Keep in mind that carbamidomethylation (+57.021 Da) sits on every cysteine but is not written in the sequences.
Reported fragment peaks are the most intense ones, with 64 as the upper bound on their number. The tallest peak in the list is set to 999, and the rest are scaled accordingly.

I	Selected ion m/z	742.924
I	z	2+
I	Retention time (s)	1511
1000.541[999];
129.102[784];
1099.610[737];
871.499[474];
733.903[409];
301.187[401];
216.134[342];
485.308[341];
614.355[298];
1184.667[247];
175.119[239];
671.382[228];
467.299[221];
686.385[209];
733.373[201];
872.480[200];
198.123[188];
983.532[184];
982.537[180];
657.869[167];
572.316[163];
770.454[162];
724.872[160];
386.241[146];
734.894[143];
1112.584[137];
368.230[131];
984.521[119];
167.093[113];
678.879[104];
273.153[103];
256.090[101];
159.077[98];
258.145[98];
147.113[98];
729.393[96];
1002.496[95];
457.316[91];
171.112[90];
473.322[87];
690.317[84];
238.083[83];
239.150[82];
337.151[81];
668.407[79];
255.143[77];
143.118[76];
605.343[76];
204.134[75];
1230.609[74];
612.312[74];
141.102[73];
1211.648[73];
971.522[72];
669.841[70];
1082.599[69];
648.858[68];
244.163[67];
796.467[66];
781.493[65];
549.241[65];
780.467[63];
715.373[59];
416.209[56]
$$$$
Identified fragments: 147.113 y1 +K | 244.163 y2 +P | 301.187 y3 +G | 416.209 y4 +D | 572.316 y5 +R | 671.382 y6 +V | 770.454 y7 +V | 871.499 y8 +T | 1000.541 y9 +E | 1099.610 y10 +V | 657.869 y12 2+ +SK | 686.385 y13 2+ +G | 171.112 b2 +LG | 258.145 b3 +S | 386.241 b4 +K | 485.308 b5 +V | 614.355 b6 +E | 1184.667 b11 | 129.102 y1-H2O | 982.537 y9-H2O | 1082.599 y10-NH3 | 605.343 y11-H2O 2+ | 648.858 y12-H2O 2+ | 368.230 b4-H2O | 467.299 b5-H2O | 796.467 b8-H2O | 143.118 a2 | 457.316 a5 | 198.123 internal SK-H2O | 216.134 internal SK | 983.532 y9-H2O 13C
Assignment: LGSKVETVVRDGPK (prob. 0.99)
Modifications: none; Explained intensity: 67%; Backbone bonds with an ion: 13 of 13; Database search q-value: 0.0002; Protein match: Amine oxidase (LOC100147151, F7CWC8); Residues: 282-295; Species: Equus caballus

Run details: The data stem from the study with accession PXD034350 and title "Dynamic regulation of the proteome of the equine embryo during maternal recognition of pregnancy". Source organism: Equus caballus. Sample details: material: embryo (conceptus). The protein sample was treated with trypsin for digestion. The instrument in this experiment was Q Exactive HF; ions were fragmented by HCD.